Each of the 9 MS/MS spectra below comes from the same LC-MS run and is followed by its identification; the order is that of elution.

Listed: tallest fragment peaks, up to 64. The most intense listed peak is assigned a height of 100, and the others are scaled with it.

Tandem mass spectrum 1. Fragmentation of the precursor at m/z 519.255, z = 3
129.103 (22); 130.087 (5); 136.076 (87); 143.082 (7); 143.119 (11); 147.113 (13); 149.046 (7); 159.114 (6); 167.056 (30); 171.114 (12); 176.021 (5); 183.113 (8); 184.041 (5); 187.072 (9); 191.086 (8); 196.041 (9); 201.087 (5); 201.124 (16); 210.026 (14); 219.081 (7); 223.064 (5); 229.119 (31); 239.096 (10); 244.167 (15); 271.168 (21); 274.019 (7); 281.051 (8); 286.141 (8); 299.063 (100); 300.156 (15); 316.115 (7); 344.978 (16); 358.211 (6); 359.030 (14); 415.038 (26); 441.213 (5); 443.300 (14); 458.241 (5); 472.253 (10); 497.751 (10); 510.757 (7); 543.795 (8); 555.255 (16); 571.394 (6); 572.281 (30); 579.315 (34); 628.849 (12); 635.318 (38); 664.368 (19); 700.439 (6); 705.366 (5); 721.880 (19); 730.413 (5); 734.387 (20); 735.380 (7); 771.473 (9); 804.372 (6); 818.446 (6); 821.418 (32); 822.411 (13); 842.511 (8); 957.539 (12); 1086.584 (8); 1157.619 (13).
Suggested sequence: KASGNNYSVYNNPK (0.99)
Fragment annotation: 147.113 = y1 | 244.167 = y2 | 358.211 = y3 | 472.253 = y4 | 635.318 = y5 | 734.387 = y6 | 821.418 = y7 | 458.241 = b5 | 572.281 = b6 | 129.103 = y1-H2O | 130.087 = y1-NH3 | 183.113 = b2-NH3 | 441.213 = b5-NH3 | 555.255 = b6-NH3 | 804.372 = b8-H2O | 136.076 = immonium Y
Another precursor seems to contribute: IDAVAEDAAEKPAKK [z=3] - 229.119 = b2 | 300.156 = b3 | 443.300 = y4 | 571.394 = y5 | 700.439 = y6 | 771.473 = y7 | 842.511 = y8 | 957.539 = y9 | 1086.584 = y10 | 1157.619 = y11

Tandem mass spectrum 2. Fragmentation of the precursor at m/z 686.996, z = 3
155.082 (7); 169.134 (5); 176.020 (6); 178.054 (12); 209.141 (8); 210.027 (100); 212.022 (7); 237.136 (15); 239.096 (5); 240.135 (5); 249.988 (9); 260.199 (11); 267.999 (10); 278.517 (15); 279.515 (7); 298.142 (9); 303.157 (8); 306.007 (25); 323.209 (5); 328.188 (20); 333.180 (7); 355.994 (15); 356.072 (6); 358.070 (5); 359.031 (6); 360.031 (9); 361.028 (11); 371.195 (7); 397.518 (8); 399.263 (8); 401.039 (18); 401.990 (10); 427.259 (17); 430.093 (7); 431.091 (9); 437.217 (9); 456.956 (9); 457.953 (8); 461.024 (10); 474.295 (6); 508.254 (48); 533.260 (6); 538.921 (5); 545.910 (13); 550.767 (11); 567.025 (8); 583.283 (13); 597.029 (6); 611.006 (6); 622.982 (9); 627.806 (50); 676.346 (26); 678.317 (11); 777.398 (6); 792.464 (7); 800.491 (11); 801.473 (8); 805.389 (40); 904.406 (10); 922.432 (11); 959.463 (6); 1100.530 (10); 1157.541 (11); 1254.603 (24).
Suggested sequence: HVAEAPAEPGPVNEQAEKDA (0.99)
Fragment annotation: 333.180 = y3 | 533.260 = y5 | 904.406 = y8 | 1100.530 = y10 | 550.767 = y10++ | 1157.541 = y11 | 1254.603 = y12 | 627.806 = y12++ | 237.136 = b2 | 437.217 = b4 | 508.254 = b5 | 303.157 = b6++ | 676.346 = b7 | 805.389 = b8 | 959.463 = b10 | 209.141 = a2 | 777.398 = a8 | 240.135 = APA internal | 298.142 = EAP internal | 371.195 = VAEA internal

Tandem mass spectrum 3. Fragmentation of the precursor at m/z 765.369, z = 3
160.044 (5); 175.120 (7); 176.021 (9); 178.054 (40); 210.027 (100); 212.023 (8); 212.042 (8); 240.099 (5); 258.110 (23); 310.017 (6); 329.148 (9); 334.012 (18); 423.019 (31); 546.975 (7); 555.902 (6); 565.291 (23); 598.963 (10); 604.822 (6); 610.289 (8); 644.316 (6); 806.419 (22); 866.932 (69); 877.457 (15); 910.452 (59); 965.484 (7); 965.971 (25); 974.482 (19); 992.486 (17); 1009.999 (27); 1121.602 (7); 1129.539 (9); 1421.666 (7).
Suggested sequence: SSTAQSPTLADDKDAPVNSYAR (0.90)
Fragment annotation: 175.120 = y1 | 806.419 = y7 | 877.457 = y8 | 992.486 = y9 | 1421.666 = y13 | 866.932 = y16++ | 910.452 = y17++ | 974.482 = y18++ | 1009.999 = y19++ | 965.484 = y18-H2O++ | 965.971 = y18-NH3++ | 258.110 = b3-H2O | 329.148 = b4-H2O

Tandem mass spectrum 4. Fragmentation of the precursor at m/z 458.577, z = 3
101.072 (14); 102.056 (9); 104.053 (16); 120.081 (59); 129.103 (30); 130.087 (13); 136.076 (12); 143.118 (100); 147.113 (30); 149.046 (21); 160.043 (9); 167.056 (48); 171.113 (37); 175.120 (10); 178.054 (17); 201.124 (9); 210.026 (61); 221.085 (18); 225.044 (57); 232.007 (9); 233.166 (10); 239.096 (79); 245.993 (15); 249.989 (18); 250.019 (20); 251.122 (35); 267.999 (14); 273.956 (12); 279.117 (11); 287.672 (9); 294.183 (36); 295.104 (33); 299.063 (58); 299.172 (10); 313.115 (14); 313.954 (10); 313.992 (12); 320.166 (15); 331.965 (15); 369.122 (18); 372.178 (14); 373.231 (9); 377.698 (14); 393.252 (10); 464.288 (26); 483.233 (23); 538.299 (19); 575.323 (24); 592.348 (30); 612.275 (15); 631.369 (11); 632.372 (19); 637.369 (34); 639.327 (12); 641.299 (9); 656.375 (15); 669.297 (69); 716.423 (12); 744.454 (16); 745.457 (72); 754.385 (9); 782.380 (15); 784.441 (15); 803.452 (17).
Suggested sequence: GGRPDEGLQAVFK (0.99)
Fragment annotation: 147.113 = y1 | 294.183 = y2 | 393.252 = y3 | 464.288 = y4 | 592.348 = y5 | 483.233 = b5 | 612.275 = b6 | 669.297 = b7 | 782.380 = b8 | 129.103 = y1-H2O | 130.087 = y1-NH3 | 575.323 = y5-NH3 | 641.299 = a7 | 754.385 = a8 | 299.172 = GLQ internal | 101.072 = immonium Q | 102.056 = immonium E | 120.081 = immonium F

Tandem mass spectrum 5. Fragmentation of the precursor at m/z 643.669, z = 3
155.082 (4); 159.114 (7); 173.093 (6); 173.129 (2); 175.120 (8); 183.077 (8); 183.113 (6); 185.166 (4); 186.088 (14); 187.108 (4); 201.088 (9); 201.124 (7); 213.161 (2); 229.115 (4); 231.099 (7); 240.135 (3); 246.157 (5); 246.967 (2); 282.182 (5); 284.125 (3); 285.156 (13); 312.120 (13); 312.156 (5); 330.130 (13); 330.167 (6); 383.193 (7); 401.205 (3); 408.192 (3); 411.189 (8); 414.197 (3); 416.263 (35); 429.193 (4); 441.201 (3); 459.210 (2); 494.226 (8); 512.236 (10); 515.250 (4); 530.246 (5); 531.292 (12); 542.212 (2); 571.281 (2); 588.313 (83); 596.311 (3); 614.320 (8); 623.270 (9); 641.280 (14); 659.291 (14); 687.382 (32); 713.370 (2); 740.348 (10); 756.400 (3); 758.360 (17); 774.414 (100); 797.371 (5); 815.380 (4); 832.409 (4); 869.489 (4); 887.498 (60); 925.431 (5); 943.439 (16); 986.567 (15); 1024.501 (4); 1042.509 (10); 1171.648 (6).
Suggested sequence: EAEVTEVGQVLSVGDGIAR (0.99)
Fragment annotation: 175.120 = y1 | 246.157 = y2 | 416.263 = y4 | 531.292 = y5 | 588.313 = y6 | 687.382 = y7 | 774.414 = y8 | 887.498 = y9 | 986.567 = y10 | 1171.648 = y12 | 201.088 = b2 | 330.130 = b3 | 530.246 = b5 | 659.291 = b6 | 758.360 = b7 | 815.380 = b8 | 943.439 = b9 | 1042.509 = b10 | 571.281 = y6-NH3 | 756.400 = y8-H2O | 869.489 = y9-H2O | 183.077 = b2-H2O | 312.120 = b3-H2O | 411.189 = b4-H2O | 512.236 = b5-H2O | 641.280 = b6-H2O | 740.348 = b7-H2O | 797.371 = b8-H2O | 925.431 = b9-H2O | 1024.501 = b10-H2O | 173.093 = a2 | 159.114 = SV-CO internal | 173.129 = VT-CO internal | 183.113 = VT-H2O internal | 185.166 = VL-CO internal | 186.088 = GQ internal | 187.108 = SV internal | 201.124 = VT internal | 213.161 = VL internal | 231.099 = TE internal | 285.156 = VGQ internal | 312.156 = EVT-H2O internal | 330.167 = EVT internal | 401.205 = AEVT internal | 414.197 = EVGQ internal | 459.210 = EVTE internal

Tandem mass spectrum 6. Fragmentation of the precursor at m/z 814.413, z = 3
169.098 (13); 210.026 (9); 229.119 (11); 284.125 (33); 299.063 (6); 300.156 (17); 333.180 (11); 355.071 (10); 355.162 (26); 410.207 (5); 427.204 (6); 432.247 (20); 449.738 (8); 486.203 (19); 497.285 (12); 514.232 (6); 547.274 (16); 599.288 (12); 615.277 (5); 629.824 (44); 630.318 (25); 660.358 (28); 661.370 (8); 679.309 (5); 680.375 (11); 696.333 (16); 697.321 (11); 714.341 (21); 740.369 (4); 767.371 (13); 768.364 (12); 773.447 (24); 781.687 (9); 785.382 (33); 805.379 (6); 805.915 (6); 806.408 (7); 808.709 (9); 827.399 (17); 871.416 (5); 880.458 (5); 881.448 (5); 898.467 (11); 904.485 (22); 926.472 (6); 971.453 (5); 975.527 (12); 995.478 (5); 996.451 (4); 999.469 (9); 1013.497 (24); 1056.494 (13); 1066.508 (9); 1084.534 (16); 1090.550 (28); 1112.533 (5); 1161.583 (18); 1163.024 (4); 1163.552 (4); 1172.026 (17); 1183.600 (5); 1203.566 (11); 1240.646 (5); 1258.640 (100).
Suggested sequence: AGAANETVAIDAVPADAMILDVGEK (0.99)
Fragment annotation: 333.180 = y3 | 432.247 = y4 | 547.274 = y5 | 660.358 = y6 | 773.447 = y7 | 904.485 = y8 | 975.527 = y9 | 1090.550 = y10 | 1161.583 = y11 | 1258.640 = y12 | 629.824 = y12++ | 514.232 = b6 | 615.277 = b7 | 714.341 = b8 | 785.382 = b9 | 898.467 = b10 | 1013.497 = b11 | 1084.534 = b12 | 1183.600 = b13 | 696.333 = b8-H2O | 697.321 = b8-NH3 | 767.371 = b9-H2O | 880.458 = b10-H2O | 881.448 = b10-NH3 | 995.478 = b11-H2O | 169.098 = PA internal | 229.119 = ID internal | 284.125 = PAD internal | 300.156 = AID internal | 355.162 = PADA internal | 486.203 = PADAM internal | 599.288 = PADAMI internal

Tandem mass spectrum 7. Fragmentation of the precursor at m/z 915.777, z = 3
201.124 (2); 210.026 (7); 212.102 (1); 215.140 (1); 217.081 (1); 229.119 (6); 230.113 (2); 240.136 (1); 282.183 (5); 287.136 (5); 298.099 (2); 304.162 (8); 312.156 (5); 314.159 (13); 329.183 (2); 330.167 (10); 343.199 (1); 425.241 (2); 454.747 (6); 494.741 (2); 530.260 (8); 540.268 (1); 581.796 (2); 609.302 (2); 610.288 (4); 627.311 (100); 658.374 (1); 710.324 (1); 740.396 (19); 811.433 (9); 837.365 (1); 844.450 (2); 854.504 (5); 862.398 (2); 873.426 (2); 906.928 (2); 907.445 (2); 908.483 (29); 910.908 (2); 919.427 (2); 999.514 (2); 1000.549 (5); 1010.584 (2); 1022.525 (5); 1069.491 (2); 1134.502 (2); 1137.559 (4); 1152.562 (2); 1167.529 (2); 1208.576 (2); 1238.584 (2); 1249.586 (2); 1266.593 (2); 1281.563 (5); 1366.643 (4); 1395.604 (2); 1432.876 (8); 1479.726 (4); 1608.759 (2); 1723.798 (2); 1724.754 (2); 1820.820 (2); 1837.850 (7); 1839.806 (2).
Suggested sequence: LDTINFYFHSAGLEDNPALPPEER (0.99)
Fragment annotation: 304.162 = y2 | 530.260 = y4 | 627.311 = y5 | 314.159 = y5++ | 740.396 = y6 | 811.433 = y7 | 908.483 = y8 | 454.747 = y8++ | 1022.525 = y9 | 1137.559 = y10 | 1266.593 = y11 | 1208.576 = y21++ | 229.119 = b2 | 330.167 = b3 | 1238.584 = b10 | 1366.643 = b12 | 1479.726 = b13 | 1608.759 = b14 | 1723.798 = b15 | 862.398 = b15++ | 1837.850 = b16 | 919.427 = b16++ | 287.136 = y2-NH3 | 609.302 = y5-H2O | 610.288 = y5-NH3 | 1249.586 = y11-NH3 | 312.156 = b3-H2O | 425.241 = b4-H2O | 540.268 = b5-NH3 | 1820.820 = b16-NH3 | 910.908 = b16-NH3++ | 201.124 = a2 | 212.102 = NP internal | 215.140 = TI internal | 217.081 = DT internal | 282.183 = PAL internal | 329.183 = TIN internal

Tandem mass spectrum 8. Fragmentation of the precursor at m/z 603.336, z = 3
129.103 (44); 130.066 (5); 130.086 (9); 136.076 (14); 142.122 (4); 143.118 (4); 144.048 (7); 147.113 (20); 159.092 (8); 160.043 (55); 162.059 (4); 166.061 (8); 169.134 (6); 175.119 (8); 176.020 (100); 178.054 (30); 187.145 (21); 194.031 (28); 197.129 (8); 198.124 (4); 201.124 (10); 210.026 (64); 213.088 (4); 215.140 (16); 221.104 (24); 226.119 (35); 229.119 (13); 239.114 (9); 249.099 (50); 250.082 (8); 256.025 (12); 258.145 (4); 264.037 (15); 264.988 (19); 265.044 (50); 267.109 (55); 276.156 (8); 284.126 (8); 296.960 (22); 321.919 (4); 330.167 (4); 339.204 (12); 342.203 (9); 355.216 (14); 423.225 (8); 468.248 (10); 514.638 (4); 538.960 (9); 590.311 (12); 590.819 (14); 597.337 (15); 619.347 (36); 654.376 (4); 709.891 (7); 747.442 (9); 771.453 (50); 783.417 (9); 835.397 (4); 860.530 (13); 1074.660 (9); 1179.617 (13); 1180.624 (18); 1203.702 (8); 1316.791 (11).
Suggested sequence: EHPQIETLLKPVFEK (0.99)
Fragment annotation: 147.113 = y1 | 276.156 = y2 | 423.225 = y3 | 619.347 = y5 | 747.442 = y6 | 860.530 = y7 | 1074.660 = y9 | 1203.702 = y10 | 1316.791 = y11 | 771.453 = y13++ | 514.638 = y13+++ | 267.109 = b2 | 835.397 = b7 | 129.103 = y1-H2O | 130.086 = y1-NH3 | 258.145 = y2-H2O | 249.099 = b2-H2O | 239.114 = a2 | 597.337 = p-H2O+++ | 339.204 = PQI internal | 468.248 = PQIE internal

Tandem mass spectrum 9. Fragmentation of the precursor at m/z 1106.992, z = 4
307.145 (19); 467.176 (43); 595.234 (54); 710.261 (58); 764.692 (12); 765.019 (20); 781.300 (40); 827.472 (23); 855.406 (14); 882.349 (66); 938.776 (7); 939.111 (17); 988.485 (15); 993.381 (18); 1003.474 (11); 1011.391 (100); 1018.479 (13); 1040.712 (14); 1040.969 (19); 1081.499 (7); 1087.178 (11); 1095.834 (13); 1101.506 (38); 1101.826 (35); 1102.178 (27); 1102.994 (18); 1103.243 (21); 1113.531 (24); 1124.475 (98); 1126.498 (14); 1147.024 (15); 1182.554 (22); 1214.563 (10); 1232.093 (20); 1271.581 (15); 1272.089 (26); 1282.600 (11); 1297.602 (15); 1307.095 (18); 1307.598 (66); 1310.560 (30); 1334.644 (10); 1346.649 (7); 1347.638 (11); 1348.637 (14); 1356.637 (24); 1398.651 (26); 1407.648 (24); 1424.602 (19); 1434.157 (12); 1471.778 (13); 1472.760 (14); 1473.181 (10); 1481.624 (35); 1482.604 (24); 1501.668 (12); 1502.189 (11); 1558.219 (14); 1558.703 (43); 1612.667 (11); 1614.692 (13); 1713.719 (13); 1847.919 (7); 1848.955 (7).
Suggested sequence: SYPTAEEYKLDMANGRLDAVSDDAVTMGNWLETADGAC[Carbamidomethyl]C[Carbamidomethyl]K (0.90)
Fragment annotation: 307.145 = y2 | 467.176 = y3 | 595.234 = y5 | 710.261 = y6 | 781.300 = y7 | 882.349 = y8 | 1011.391 = y9 | 1124.475 = y10 | 1310.560 = y11 | 1424.602 = y12 | 1481.624 = y13 | 1612.667 = y14 | 1713.719 = y15 | 1297.602 = b11 | 1271.581 = b23++ | 1307.095 = b24++ | 1356.637 = b25++ | 1558.219 = b29++ | 993.381 = y9-H2O | 1347.638 = b25-H2O++ | 1398.651 = b26-NH3++ | 1272.089 = b23++ iso1

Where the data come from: Protein cleavage by trypsin. Instrument used: Q Exactive.